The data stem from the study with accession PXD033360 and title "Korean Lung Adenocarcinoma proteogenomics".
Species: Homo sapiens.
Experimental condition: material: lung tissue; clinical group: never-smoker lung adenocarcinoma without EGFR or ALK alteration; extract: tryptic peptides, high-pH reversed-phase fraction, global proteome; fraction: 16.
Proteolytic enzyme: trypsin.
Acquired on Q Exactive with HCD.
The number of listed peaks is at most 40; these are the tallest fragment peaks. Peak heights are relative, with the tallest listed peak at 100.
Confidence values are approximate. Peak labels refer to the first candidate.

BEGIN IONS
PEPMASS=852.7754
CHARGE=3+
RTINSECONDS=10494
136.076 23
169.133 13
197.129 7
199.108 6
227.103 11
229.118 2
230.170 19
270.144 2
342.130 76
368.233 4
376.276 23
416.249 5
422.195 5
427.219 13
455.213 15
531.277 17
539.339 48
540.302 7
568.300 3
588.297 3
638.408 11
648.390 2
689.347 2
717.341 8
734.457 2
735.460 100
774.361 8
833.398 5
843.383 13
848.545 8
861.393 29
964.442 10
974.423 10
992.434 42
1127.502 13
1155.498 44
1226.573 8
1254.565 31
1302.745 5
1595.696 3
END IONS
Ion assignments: 376.28 is y_1; 539.34 is y_2; 638.41 is y_3; 735.46 is y_4; 368.23 is y_4(2+); 848.55 is y_5; 1302.75 is y_9; 416.25 is b_1; 531.28 is b_2; 588.30 is b_3; 717.34 is b_4; 774.36 is b_5; 861.39 is b_6; 992.43 is b_7; 1155.50 is b_8; 1254.57 is b_9; 1595.70 is b_12; 843.38 is b_6-18; 974.42 is b_7-18; 689.35 is a_4; 833.40 is a_6; 964.44 is a_7; 1127.50 is a_8; 1226.57 is a_9; 169.13 is VP-28 internal; 197.13 is VP internal; 199.11 is PE-28 internal; 227.10 is PE internal; 229.12 is DL internal; 342.13 is PED internal; 455.21 is PEDL internal; 568.30 is PEDLL internal; 136.08 is immonium Y; 230.17 is whole tag
Best candidate: [TMT6plex]-WDGEGSMYVPEDLLPVYK[TMT6plex], almost certain, 99%
Error: +0.8 ppm
Share of listed intensity explained: 95%
Bonds covered: 15 of 17
Species: Homo sapiens
Measured neutral mass: 2555.304 Da
Order not fixed by the main ion series: P10-D12